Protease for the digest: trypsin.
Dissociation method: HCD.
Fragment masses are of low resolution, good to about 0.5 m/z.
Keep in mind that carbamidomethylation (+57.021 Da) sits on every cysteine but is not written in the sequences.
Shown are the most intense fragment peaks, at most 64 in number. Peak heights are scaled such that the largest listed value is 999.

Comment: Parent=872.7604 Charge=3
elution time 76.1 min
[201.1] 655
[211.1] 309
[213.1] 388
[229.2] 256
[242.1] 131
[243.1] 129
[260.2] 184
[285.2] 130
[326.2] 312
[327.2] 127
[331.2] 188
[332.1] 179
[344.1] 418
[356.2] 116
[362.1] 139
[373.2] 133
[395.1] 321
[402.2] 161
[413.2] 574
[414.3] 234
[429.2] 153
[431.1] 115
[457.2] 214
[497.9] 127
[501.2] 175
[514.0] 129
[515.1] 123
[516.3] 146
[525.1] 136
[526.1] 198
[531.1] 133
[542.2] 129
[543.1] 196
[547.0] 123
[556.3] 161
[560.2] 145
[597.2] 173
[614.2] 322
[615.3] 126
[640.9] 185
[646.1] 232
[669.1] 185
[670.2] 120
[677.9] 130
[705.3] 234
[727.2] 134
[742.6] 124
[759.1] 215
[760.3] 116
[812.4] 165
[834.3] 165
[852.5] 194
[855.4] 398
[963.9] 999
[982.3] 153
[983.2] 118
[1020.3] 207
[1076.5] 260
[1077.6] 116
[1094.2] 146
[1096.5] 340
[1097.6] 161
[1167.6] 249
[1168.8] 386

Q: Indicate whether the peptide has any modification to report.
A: None to report.

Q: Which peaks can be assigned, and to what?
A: y3+ 413.2 | y5+ 597.2 | y7+ 812.4 | y10+ 1096.5 | y11+ 1167.6 | y12++ 640.9 | y18++ 963.9 | y19++ 1020.3 | b2+ 229.2 | b3+ 344.1 | b4+ 431.1 | b12++ 669.1 | y3-H2O+ 395.1 | b2-H2O+ 211.1 | b3-H2O+ 326.2 | b5-H2O+ 560.2 | a2+ 201.1 | y10+ isotope 1097.6

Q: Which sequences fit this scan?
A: EVDSFIDDMANVLANGLNTALHEK
Match probability: 0.99

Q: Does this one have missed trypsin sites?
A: Zero missed sites.

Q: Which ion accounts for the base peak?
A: m/z 963.9: y18++, the last 18 residues (DDMANVLANGLNTALHEK), charge 2+.